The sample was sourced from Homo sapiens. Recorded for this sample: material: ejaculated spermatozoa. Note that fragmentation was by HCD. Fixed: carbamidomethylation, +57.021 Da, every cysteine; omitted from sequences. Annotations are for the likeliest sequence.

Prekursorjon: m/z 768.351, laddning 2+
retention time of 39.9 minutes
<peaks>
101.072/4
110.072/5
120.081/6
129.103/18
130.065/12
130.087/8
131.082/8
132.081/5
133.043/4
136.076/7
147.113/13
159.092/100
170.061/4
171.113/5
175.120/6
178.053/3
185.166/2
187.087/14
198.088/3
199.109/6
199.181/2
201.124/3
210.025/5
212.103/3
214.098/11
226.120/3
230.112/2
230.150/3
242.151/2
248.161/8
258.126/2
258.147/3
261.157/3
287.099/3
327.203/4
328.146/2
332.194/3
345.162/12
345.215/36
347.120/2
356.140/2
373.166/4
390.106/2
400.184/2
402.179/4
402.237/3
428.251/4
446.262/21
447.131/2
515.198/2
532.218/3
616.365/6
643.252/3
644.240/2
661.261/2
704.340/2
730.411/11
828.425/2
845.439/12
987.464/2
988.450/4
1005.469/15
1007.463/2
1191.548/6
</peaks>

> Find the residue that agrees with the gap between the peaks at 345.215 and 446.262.
Taking the difference yields 101.047, in agreement with threonine (T), residue mass 101.048.

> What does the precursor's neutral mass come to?
M = (m/z − 1.00728) × 2 = 1534.687 Da.

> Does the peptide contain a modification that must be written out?
No, none.

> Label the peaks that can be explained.
159.09 is immonium W | 345.22 is y3 | 446.26 is y4 | 129.10 is y1-H2O | 1005.47 is y9 | 147.11 is y1 | 845.44 is y8 | 730.41 is y7 | 130.09 is y1-NH3 | 248.16 is y2 | 131.08 is a2 | 1191.55 is y10 | 616.37 is y6 | 199.11 is TP internal | 171.11 is GI internal | 428.25 is y4-H2O | 327.20 is y3-H2O | 988.45 is y9-NH3 | 133.04 is immonium C(cam) | 373.17 is WW internal | 287.10 is DNG internal | 230.15 is y2-H2O | 447.13 is CDNG internal | 390.11 is CDN internal | 347.12 is WC internal | 258.13 is AW internal | 400.18 is DNGI internal | 987.46 is y9-H2O

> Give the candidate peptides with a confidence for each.
SAWWCDNGITPTK
P(correct): 0.99